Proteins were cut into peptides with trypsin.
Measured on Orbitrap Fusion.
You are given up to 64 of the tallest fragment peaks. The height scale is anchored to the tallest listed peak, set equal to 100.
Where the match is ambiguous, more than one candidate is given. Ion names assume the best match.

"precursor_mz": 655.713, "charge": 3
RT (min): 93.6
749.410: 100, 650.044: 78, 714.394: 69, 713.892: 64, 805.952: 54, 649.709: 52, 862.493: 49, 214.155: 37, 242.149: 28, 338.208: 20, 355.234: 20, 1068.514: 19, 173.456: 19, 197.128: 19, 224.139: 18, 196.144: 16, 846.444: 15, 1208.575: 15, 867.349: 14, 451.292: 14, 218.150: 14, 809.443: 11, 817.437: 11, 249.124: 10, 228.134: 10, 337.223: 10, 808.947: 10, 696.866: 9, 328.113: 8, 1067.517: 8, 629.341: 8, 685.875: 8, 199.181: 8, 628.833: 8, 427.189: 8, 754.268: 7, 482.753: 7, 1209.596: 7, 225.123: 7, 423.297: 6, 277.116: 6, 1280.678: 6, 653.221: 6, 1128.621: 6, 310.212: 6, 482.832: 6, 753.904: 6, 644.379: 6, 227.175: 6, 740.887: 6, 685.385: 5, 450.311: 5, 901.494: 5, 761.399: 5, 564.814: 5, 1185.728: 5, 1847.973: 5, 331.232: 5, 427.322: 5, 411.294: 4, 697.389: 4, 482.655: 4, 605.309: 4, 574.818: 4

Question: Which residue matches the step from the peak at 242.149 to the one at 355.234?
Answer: The gap amounts to 113.085; the matching residue is leucine or isoleucine (L/I) at residue mass 113.084.

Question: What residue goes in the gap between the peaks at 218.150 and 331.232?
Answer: The residue mass of leucine or isoleucine (L/I) is 113.084, which matches the gap of 113.082.

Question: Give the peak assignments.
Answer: 218.150 is y2 +AK; 331.232 is y3 +L; 1128.621 is y11; 564.814 is y11(2+); 628.833 is y12(2+) +Q; 685.385 is y13(2+) +L; 713.892 is y14(2+) +G; 749.410 is y15(2+) +A; 805.952 is y16(2+) +L; 862.493 is y17(2+) +L; 242.149 is b2 +QL; 355.234 is b3 +L; 224.139 is b2-H2O; 225.123 is b2-NH3; 337.223 is b3-H2O; 338.208 is b3-NH3; 450.311 is b4-H2O; 451.292 is b4-NH3; 808.947 is b16-H2O(2+); 809.443 is b16-NH3(2+); 901.494 is b18-NH3(2+); 214.155 is a2; 649.709 is precursor-H2O(3+); 199.181 is internal-LL-CO; 227.175 is internal-LL; 228.134 is internal-NL; 411.294 is internal-LLLA; 650.044 is precursor-H2O(3+) isotope; 714.394 is y14(2+) isotope

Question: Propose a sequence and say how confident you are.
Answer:
* QLLLAGLQNAGRSPTNLAK (prob. 0.99)

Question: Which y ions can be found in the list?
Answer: y2, y3, y11, y12, y13, y14, y15, y16 and y17.

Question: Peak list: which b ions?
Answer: b2 and b3.